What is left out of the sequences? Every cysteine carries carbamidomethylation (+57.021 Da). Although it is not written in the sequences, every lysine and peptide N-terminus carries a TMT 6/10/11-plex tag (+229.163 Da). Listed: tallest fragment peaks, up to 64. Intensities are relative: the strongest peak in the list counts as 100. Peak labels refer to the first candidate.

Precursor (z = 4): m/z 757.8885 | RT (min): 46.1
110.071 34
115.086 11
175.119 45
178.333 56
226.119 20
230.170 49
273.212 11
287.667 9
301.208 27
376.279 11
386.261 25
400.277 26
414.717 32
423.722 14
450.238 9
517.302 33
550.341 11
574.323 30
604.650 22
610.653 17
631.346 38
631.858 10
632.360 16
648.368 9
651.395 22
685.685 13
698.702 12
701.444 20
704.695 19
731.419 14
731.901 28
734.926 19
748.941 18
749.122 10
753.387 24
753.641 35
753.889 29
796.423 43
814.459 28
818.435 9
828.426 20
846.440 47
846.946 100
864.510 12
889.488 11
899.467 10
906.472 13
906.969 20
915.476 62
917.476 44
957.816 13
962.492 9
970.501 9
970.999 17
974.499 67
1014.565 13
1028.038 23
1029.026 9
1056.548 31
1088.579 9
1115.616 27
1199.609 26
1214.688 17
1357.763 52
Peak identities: 175.119 (y1 +R), 631.858 (y8++), 731.901 (y10++ +AE), 796.423 (y11++ +E), 846.946 (y12++ +T), 915.476 (y13++ +H), 610.653 (y13+++), 1028.038 (y15++ +PQ), 685.685 (y15+++), 1056.548 (y16++ +G), 704.695 (y16+++), 386.261 (b2 +GV), 517.302 (b3 +M), 574.323 (b4 +G), 631.346 (b5 +G), 846.440 (b7 +QS), 917.476 (b8 +A), 974.499 (b9 +G), 1199.609 (b11 +PQ), 906.472 (y13-H2O++), 906.969 (y13-NH3++), 970.501 (y14-H2O++), 970.999 (y14-NH3++), 828.426 (b7-H2O), 899.467 (b8-H2O), 753.387 (precursor-H2O++++), 753.641 (precursor-NH3++++), 226.119 (int. PQ), 110.071 (Imm-H), 230.170 (cleaved tag), 632.360 (y8++ isotope), 753.889 (precursor-NH3++++ isotope)
First choice: GVMGGQSAGPQHTEAETIQKLCDR
Reliability: 0.99
Modified residues: only the fixed ones
Share of listed intensity explained: 63%
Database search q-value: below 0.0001
Protein match: General vesicular transport factor p115 (USO1, O60763)
Location: 6-29
Protein's organism: Homo sapiens
Measured neutral mass: 3027.525 Da

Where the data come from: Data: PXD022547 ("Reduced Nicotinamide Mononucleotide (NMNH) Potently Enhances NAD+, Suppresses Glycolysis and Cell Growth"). Origin (species): Homo sapiens. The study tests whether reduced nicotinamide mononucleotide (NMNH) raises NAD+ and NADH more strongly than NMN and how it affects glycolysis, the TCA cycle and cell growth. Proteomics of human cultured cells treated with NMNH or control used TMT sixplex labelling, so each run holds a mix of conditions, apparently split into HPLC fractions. Experimental condition: material: cultured cells. Protease used: trypsin. The instrument was Orbitrap Fusion Lumos, and the fragmentation method was HCD.